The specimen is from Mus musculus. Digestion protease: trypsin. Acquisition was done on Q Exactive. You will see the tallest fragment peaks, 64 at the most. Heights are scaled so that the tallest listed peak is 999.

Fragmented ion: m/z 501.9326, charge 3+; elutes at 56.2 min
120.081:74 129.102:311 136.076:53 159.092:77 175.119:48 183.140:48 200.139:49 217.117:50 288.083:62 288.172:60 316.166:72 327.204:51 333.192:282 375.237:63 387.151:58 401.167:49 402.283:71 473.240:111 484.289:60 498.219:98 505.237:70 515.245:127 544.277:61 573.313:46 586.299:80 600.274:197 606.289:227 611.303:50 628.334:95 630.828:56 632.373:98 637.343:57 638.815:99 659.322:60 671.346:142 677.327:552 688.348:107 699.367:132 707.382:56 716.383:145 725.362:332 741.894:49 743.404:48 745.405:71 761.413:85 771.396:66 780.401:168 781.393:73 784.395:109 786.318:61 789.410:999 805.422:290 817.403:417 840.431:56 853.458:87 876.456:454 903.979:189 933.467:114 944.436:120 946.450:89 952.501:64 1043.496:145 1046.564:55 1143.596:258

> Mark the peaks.
333.192  y2
505.237  y4
606.289  y5
677.327  y6
805.422  y7
876.456  y8
638.815  y12++
688.348  y13++
515.245  b5
628.334  b6
699.367  b7
586.299  b12++
129.102  y1-H2O
316.166  y2-NH3
659.322  y6-H2O
544.277  y10-NH3++
498.219  b5-NH3
611.303  b6-NH3
288.083  int(GDD)
387.151  int(VGDD)
401.167  int(GDDI)
159.092  imm(W)

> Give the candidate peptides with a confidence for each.
KVGDDIAKATGDWK
Assignment confidence: almost certain, 99%
Alternatives: none

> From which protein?
Large ribosomal subunit protein uL11 (Rpl12, P35979), residues 41 to 54.

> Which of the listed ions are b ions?
b5, b6, b7 and b12.